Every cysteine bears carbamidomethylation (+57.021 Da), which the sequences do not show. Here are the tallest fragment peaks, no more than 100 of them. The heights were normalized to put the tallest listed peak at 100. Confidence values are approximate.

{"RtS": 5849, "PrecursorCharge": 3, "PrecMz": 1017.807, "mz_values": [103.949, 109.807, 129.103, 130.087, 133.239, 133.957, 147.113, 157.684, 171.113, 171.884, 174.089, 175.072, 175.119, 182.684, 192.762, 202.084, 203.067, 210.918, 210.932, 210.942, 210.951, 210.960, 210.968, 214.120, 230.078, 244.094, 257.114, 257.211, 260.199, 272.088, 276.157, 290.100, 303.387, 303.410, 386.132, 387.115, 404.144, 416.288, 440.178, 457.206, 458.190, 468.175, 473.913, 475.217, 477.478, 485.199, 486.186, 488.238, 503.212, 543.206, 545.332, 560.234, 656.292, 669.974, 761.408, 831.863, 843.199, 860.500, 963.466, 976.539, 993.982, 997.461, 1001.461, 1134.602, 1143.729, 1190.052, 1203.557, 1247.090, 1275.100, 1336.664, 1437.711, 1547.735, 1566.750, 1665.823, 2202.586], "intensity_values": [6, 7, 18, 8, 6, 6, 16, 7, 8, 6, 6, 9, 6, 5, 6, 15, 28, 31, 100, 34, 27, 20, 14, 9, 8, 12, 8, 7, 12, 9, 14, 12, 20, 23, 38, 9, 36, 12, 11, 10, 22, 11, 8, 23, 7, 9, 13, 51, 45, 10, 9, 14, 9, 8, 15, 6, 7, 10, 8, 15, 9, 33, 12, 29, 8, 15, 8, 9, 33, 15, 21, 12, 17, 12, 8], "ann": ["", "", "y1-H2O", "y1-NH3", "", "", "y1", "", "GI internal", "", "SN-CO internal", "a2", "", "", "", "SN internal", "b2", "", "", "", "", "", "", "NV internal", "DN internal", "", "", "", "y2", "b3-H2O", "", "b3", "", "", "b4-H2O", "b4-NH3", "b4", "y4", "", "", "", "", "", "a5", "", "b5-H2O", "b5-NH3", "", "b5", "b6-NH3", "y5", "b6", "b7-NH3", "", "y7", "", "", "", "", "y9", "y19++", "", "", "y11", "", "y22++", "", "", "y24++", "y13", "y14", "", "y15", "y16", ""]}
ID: SDSNVGIDNYSYAVETSDGTSKSEEGVLK
Est. probability: 0.99
Alternatives: none
PTMs: none
Molecular formula: C127H199N33O54
Calculated mass: 3050.3840 Da
Share of listed intensity explained: 48%
Cleavages seen: 18 of 28
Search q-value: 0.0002
Order taken from the database: S1-D2, D8-Y10, S11-A13, S17-D18, G19-T20, S21-K22, S23-E24, G26-V27

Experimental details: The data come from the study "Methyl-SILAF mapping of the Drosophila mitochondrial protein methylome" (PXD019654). Organism(s): Drosophila melanogaster. The peptides come from proteins digested with trypsin. Fragmentation type: HCD.